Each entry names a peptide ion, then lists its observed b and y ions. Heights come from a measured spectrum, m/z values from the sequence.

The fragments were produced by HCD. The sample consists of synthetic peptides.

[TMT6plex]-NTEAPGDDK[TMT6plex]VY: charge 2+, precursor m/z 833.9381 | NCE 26
[344.213 28] b1
[445.261 18] b2
[511.771 2] y7++
[574.303 78] b3
[638.407 81] y3
[645.341 96] b4
[693.867 46] b9++
[742.393 6] b5
[743.401 100] b10++
[753.434 53] y4
[868.461 3] y5
[914.442 38] b7
[925.483 5] y6
[1022.536 62] y7
[1029.469 41] b8
[1093.573 25] y8
[1222.615 8] y9
[1323.663 11] y10

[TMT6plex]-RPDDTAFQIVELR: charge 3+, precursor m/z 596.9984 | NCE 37
[175.119 34] y1
[193.639 6] b1++
[288.203 70] y2
[299.679 74] b3++
[357.193 94] b4++
[386.271 5] b1
[407.716 18] b5++
[417.246 12] y3
[443.235 26] b6++
[516.314 36] y4
[516.769 28] b7++
[580.799 100] b8++
[598.351 5] b3
[629.398 43] y5
[637.341 37] b9++
[686.875 14] b10++
[713.378 10] b4
[751.396 19] b11++
[757.457 30] y6
[807.938 4] b12++
[814.426 5] b5
[885.463 12] b6
[904.525 19] y7
[975.562 9] y8
[1032.531 11] b7
[1076.610 24] y9
[1160.590 10] b8
[1191.637 12] y10
[1273.674 2] b9
[1403.717 3] y12

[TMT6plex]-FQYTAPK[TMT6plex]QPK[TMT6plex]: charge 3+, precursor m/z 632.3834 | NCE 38
[237.168 1] y2++
[376.276 16] y1
[377.239 43] b1
[473.328 100] y2
[479.826 2] y4++
[505.297 33] b2
[528.352 78] y5++
[563.871 22] y6++
[601.387 10] y3
[614.395 15] y7++
[647.882 18] b7++
[668.361 15] b3
[695.927 15] y8++
[711.911 22] b8++
[759.956 14] y9++
[769.408 20] b4
[840.445 20] b5
[958.645 2] y4
[1055.698 12] y5
[1126.735 3] y6
[1227.782 2] y7

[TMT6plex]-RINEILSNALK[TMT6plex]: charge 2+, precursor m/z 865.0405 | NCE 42
[376.276 100] y1
[386.271 31] b1
[489.360 25] y2
[499.355 11] b2
[560.397 17] y3
[585.346 8] b8++
[613.398 9] b3
[674.440 11] y4
[742.441 23] b4
[761.472 17] y5
[855.525 5] b5
[874.556 11] y6
[987.640 7] y7
[1169.684 10] b8
[1240.721 5] b9
[1353.805 9] b10

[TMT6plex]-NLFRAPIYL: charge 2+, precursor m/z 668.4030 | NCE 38
[132.102 9] y1
[295.165 81] y2
[344.213 54] b1
[380.737 100] b4++
[408.249 32] y3
[416.256 31] b5++
[457.297 53] b2
[464.782 39] b6++
[505.302 17] y4
[521.324 79] b7++
[576.339 9] y5
[602.856 63] b8++
[604.366 29] b3
[732.440 7] y6
[760.467 11] b4
[831.504 5] b5
[879.509 16] y7
[992.593 15] y8
[1041.641 14] b7
[1204.704 2] b8

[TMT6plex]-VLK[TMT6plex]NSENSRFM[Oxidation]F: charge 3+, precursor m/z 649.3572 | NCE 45
[166.086 21] y1
[313.122 10] y2
[329.239 100] b1
[400.294 25] b3++
[442.323 33] b2
[457.315 26] b4++
[500.831 17] b5++
[565.353 40] b6++
[622.374 32] b7++
[665.890 23] b8++

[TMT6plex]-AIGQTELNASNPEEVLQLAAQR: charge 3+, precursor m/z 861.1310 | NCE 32
[175.119 23] y1
[301.207 8] b1
[303.178 11] y2
[374.215 44] y3
[414.291 18] b2
[445.252 41] y4
[471.313 3] b3
[558.336 28] y5
[599.371 25] b4
[627.346 34] y11++
[686.394 40] y6
[700.419 22] b5
[799.478 49] y7
[829.462 91] b6
[898.547 29] y8
[942.546 42] b7
[1027.589 32] y9
[1056.589 24] b8
[1127.626 26] b9
[1156.632 14] y10
[1214.658 27] b10
[1253.685 100] y11
[1328.701 48] b11
[1367.728 15] y12
[1454.760 16] y13
[1639.840 5] y15